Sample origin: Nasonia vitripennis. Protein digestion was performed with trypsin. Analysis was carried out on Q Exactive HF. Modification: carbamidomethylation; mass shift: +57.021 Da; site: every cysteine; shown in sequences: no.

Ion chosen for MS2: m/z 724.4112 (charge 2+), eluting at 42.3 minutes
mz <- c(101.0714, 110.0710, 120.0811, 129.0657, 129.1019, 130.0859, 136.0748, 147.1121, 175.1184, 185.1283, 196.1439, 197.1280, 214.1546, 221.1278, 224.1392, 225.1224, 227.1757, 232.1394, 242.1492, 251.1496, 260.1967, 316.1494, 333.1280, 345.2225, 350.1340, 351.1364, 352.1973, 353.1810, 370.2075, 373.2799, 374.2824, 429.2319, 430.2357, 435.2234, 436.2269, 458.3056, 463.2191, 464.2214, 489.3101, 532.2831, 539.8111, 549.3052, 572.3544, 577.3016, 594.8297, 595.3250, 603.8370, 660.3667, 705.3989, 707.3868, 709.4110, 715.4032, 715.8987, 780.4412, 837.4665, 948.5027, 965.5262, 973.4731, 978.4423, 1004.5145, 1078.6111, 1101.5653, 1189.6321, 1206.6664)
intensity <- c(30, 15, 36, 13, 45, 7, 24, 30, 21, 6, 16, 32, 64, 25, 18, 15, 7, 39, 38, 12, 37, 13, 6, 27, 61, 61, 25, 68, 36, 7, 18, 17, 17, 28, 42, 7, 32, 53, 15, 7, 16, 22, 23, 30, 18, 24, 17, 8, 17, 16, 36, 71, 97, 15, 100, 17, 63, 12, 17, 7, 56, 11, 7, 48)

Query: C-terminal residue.
R, that is, arginine.

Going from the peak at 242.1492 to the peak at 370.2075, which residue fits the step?
Taking the difference yields 128.0583, in agreement with glutamine (Q), residue mass 128.0586.

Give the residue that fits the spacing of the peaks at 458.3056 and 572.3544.
The spacing comes out at 114.0488. That corresponds to asparagine (N), residue mass 114.0429.

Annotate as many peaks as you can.
101.07 a1, 110.07 immonium H, 129.07 GA internal, 175.12 y1, 214.15 a2, 224.14 b2-18, 225.12 b2-17, 227.18 II internal, 232.14 y2, 242.15 b2, 345.22 y3, 352.20 b3-18, 353.18 b3-17, 370.21 b3, 436.23 AHNI internal, 458.31 y4, 539.81 y10^2+, 572.35 y5, 595.33 y11-17^2+, 603.84 y11^2+, 709.41 y6, 715.40 prec-18^2+, 715.90 prec-17^2+, 780.44 y7, 837.47 y8, 948.50 y9-17, 965.53 y9, 973.47 b9-17, 1078.61 y10, 1189.63 y11-17, 1206.67 y11

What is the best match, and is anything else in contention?
- QIQLQGAHNIIGR (0.99)

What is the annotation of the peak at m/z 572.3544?
m/z 572.3544: y5, the last 5 residues (NIIGR), charge 1+.

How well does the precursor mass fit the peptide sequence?
m/z (calc) = 724.4100; error = +1.6 ppm.